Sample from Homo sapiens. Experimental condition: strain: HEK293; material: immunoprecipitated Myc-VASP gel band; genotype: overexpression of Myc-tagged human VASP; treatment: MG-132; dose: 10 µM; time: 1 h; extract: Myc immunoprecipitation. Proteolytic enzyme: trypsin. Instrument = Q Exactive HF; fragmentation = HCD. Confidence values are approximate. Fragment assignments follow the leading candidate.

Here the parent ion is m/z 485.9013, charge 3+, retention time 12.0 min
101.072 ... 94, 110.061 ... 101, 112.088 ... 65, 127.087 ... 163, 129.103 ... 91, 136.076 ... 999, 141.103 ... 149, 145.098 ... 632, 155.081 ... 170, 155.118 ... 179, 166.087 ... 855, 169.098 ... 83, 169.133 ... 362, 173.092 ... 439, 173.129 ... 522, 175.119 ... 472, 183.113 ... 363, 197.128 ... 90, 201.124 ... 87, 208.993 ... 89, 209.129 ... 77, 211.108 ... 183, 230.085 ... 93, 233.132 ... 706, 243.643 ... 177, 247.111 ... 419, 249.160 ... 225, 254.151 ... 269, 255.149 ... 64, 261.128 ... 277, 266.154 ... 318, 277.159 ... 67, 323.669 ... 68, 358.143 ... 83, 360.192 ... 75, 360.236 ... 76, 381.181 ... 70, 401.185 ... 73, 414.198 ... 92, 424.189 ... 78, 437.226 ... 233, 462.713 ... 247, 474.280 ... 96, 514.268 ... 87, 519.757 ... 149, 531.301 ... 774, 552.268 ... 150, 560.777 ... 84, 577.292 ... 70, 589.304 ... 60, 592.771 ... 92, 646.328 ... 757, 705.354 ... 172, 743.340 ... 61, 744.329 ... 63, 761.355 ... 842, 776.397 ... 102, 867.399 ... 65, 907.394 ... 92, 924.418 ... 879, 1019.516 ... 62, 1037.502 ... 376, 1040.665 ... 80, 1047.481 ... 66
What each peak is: 175.119 (y1), 360.236 (y2), 474.280 (y3), 531.301 (y4), 266.154 (y4(2+)), 646.328 (y5), 323.669 (y5(2+)), 761.355 (y6), 381.181 (y6(2+)), 924.418 (y7), 462.713 (y7(2+)), 1037.502 (y8), 592.771 (y9(2+)), 173.092 (b2), 743.340 (y6-18), 744.329 (y6-17), 560.777 (y9-64(2+)), 155.081 (b2-18), 254.151 (b3-18), 401.185 (b4-18), 514.268 (b5-18), 907.394 (b8-18), 145.098 (a2), 173.129 (internal TV-28), 183.113 (internal TV-18), 201.124 (internal TV), 233.132 (internal M(ox)L-28), 247.111 (internal VM(ox)), 261.128 (internal M(ox)L), 424.189 (internal M(ox)LY), 112.088 (R-17 immonium), 136.076 (Y immonium)
Candidate: ATVM(ox)LYDDGNK(cam)R 90%
Precursor mass error: -0.2 ppm
Protein match: Vasodilator-stimulated phosphoprotein (VASP, P50552)
Protein positions: 11-22
Organism: Homo sapiens
Measured neutral mass: 1454.682 Da
Order not fixed by the main ion series: A1-T2